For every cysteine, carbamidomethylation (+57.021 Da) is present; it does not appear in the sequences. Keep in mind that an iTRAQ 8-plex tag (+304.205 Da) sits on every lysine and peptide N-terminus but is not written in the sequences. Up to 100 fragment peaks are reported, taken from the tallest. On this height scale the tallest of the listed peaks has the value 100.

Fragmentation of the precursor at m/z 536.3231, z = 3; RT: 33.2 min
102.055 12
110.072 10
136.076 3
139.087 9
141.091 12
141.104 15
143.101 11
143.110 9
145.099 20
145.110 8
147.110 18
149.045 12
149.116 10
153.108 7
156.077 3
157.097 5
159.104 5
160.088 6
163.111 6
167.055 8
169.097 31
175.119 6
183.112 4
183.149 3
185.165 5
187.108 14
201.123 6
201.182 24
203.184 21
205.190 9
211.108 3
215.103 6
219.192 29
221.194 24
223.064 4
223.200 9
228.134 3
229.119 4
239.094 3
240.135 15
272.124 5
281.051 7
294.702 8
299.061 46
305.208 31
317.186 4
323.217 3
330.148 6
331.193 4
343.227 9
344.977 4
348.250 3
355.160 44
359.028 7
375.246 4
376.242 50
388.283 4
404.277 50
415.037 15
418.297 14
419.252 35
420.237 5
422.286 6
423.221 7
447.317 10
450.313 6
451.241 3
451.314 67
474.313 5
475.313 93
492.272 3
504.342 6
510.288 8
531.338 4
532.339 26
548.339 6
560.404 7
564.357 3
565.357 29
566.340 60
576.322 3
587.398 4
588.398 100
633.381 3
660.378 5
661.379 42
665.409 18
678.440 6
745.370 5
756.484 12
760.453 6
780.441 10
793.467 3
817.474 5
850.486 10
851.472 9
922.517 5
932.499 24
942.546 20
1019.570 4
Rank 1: AVLPAADVDK
ID confidence: 0.99
Other possibilities: none close
PTMs: only the fixed ones | Formula: C58[13C]14H123N17[15N]2O21 | Theoretical neutral mass: 1605.9551 Da | Cleavages seen: 9 of 9 | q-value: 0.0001 | Neutral mass: 1605.947 Da | Stretches of unproven order: none
Fragment annotation: 588.398 -> b3; 475.313 -> b2; 451.314 -> y1; 566.340 -> y2; 376.242 -> b1; 355.160 -> PAAD internal; 305.208 -> tag ion; 942.546 -> b7; 665.409 -> y3; 240.135 -> PAA internal; 756.484 -> b5; 447.317 -> a2; 780.441 -> y4; 851.472 -> y5; 510.288 -> y7 2+; 560.404 -> a3; 548.339 -> y2-H2O; 922.517 -> y6; 1019.570 -> y7; 348.250 -> a1

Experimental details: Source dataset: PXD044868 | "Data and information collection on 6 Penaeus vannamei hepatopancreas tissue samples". This one is from Penaeus vannamei. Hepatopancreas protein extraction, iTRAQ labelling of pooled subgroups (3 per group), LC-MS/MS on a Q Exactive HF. The protease here was trypsin. Instrument | Q Exactive HF.